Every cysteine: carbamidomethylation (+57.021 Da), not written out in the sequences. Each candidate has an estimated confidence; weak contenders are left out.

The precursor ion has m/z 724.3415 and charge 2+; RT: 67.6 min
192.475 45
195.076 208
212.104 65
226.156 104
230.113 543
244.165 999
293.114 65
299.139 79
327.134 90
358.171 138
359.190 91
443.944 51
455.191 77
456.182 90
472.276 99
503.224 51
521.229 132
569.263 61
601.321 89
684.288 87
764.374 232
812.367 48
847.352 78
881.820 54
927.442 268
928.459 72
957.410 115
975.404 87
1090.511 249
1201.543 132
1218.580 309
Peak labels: y2 +PK = 244.17, y3 +D = 359.19, y4 +L = 472.28, y5 +E = 601.32, y6 +Y = 764.37, y7 +Y = 927.44, y8 +Y = 1090.51, y9 +Q = 1218.58, b2 +TQ = 230.11, b3 +Q = 358.17, b4 +Y = 521.23, b5 +Y = 684.29, b6 +Y = 847.35, y2-H2O = 226.16, y9-NH3 = 1201.54, b2-H2O = 212.10, b4-H2O = 503.22, internal-YE = 293.11, internal-YY-CO = 299.14, internal-YY = 327.13, internal-QYY = 455.19, internal-YYEL = 569.26
Peptide call: TQQYYYELDPK
Confidence: almost certain
Share of listed intensity explained: 84%
Backbone bonds with an ion: 8 of 10
Protein: Alpha-1,4 glucan phosphorylase (RvY_15658-1, A0A1D1VVP7)
Location: 71-81
Species: Ramazzottius varieornatus
Measured neutral mass: 1446.668 Da
Order not shown by the fragments: T1-Q2, P10-K11

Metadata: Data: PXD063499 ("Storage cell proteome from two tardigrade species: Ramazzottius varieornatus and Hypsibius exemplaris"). Species in the dataset: Ramazzottius varieornatus and Hypsibius exemplaris. Sample conditions: material: storage cells; treatment: starved 48 h. Proteins were cut into peptides with trypsin. Spectra were acquired by HCD fragmentation; the instrument was Orbitrap Exploris 480.